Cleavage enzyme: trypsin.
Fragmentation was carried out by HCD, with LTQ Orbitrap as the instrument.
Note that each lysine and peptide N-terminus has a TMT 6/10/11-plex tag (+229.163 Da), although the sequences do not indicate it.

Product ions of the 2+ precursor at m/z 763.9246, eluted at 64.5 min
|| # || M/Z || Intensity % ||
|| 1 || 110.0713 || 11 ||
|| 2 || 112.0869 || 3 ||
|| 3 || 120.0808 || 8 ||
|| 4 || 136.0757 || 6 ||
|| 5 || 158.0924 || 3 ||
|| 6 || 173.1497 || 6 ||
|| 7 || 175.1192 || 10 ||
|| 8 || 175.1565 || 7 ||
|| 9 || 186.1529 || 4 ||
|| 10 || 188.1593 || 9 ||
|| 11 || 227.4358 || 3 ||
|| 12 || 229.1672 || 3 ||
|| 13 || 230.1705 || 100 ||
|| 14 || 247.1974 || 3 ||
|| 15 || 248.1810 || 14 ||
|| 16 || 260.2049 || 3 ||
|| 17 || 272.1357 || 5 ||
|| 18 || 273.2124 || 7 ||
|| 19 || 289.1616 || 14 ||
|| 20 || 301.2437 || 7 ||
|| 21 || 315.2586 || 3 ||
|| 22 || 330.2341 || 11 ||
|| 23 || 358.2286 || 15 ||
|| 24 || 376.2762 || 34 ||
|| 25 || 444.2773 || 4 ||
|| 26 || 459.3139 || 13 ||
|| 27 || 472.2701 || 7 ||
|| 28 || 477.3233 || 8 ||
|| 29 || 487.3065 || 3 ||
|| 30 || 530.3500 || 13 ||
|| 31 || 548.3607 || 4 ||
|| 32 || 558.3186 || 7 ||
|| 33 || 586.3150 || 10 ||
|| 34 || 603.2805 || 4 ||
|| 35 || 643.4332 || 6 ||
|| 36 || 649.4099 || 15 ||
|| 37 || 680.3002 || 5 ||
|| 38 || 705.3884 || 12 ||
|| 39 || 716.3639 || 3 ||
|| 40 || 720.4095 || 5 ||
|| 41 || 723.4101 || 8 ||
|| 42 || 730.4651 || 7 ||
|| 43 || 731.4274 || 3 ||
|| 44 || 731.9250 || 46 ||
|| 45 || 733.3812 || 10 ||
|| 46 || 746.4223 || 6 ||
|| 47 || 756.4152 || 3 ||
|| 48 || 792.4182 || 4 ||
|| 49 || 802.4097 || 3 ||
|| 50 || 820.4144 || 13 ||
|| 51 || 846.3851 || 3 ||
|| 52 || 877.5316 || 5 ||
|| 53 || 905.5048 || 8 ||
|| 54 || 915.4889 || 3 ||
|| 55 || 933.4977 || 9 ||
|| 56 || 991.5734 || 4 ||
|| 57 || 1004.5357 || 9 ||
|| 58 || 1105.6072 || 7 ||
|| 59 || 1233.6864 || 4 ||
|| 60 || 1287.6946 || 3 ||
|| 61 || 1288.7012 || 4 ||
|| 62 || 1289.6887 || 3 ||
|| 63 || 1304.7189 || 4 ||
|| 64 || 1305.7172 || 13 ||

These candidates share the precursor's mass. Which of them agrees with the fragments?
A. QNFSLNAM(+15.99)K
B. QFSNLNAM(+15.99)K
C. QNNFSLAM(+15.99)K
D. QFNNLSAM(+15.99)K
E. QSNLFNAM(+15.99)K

C
Matching the b and y ions to the spectrum gives 5 for A, 4 for B, 8 for C, 5 for D and 4 for E.

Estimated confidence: very strong
Interpreted peaks:
230.1705	whole tag
731.9250	precursor-64^2+
376.2762	y1
358.2286	b1
530.3500	y3-64
459.3139	y2-64
820.4144	b5
705.3884	a4
330.2341	a1
733.3812	b4
586.3150	b3
1004.5357	b7
933.4977	b6
120.0808	immonium F
905.5048	a6
730.4651	y5-64
558.3186	a3
472.2701	b2
643.4332	y4-64
877.5316	y6-64
991.5734	y7-64
792.4182	a5
444.2773	a2
915.4889	b6-18
802.4097	b5-18